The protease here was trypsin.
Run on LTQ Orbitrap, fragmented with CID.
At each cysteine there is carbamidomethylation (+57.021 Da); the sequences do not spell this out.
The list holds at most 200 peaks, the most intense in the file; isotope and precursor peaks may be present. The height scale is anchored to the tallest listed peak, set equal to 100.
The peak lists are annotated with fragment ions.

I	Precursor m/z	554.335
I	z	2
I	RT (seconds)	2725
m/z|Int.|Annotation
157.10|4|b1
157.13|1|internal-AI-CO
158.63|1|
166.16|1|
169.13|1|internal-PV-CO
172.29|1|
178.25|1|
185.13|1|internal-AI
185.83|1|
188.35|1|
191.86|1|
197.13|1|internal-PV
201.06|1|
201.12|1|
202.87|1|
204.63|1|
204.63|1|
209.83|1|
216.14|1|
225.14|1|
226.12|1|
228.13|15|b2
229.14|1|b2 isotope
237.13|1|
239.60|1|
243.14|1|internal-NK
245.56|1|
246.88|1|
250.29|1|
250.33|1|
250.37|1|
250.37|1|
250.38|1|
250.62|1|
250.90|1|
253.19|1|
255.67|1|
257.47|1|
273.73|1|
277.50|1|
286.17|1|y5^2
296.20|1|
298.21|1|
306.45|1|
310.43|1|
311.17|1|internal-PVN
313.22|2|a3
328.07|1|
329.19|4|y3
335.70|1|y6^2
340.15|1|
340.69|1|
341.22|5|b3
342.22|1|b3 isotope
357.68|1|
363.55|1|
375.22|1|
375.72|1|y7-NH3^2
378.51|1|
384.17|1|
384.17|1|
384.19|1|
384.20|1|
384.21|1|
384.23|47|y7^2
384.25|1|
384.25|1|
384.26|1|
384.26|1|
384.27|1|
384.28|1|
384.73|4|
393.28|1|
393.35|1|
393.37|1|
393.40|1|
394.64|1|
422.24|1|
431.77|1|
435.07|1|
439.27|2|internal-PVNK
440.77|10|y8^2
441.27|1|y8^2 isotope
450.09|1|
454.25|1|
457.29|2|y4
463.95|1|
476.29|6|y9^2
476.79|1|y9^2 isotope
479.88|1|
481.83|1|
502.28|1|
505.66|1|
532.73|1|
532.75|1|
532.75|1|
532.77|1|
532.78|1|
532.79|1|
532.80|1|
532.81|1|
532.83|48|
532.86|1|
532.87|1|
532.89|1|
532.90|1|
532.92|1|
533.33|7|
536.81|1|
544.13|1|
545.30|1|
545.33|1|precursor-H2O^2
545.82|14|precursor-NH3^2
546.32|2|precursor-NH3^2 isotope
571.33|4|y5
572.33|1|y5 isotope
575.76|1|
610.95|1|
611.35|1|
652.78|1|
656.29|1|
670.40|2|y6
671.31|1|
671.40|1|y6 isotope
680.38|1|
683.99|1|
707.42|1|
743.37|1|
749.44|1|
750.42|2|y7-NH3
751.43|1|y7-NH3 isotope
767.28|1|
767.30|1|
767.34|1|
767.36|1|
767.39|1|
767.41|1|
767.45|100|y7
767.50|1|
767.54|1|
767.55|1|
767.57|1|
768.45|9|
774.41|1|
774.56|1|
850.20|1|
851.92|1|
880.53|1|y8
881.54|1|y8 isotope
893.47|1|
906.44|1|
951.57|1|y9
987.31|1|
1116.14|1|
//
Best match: (+43.01)-LAIPVNKPGR
Conf.: probable
Also possible: none
Modified residues: carbamylation on the N-terminus
Theoretical neutral mass: 1106.6560 Da
Matched intensity: 71%
Cleavages seen: 7 of 9
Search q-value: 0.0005
Measured neutral mass: 1106.655 Da
Order not shown by the fragments: P8-R10